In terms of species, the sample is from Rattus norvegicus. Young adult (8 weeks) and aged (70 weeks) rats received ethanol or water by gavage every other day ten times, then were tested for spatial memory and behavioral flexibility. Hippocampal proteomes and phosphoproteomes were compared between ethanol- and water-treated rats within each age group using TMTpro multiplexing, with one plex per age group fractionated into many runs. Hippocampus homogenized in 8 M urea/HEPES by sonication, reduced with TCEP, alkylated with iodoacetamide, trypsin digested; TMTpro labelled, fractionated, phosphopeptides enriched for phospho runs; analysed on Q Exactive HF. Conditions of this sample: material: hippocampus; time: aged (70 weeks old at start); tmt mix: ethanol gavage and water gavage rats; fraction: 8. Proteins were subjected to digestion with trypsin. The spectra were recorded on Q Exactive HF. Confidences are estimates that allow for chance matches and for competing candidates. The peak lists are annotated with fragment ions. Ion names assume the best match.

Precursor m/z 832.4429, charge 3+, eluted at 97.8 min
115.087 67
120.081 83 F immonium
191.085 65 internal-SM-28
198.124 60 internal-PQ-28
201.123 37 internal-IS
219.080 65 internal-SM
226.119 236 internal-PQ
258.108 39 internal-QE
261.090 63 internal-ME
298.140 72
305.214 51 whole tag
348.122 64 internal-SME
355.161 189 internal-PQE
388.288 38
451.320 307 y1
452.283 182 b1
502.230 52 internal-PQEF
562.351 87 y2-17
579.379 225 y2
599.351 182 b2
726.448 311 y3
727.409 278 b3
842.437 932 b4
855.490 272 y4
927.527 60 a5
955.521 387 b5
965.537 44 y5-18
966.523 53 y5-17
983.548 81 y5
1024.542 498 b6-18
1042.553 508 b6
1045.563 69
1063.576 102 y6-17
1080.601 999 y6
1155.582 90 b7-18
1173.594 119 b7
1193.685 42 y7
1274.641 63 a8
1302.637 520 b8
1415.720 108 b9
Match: [TMTpro]-FFQDISMEIPQEFQK[TMTpro]
Confidence: high, 99%
Elemental formula: C103[13C]14H177N21[15N]4O32S
Calculated mass: 2494.3063 Da
Error: +0.2 ppm
Intensity explained: 97%
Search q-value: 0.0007
Precursor neutral mass: 2494.307 Da
Termini: one end was not made by the enzyme
Residues whose order the peaks leave open: none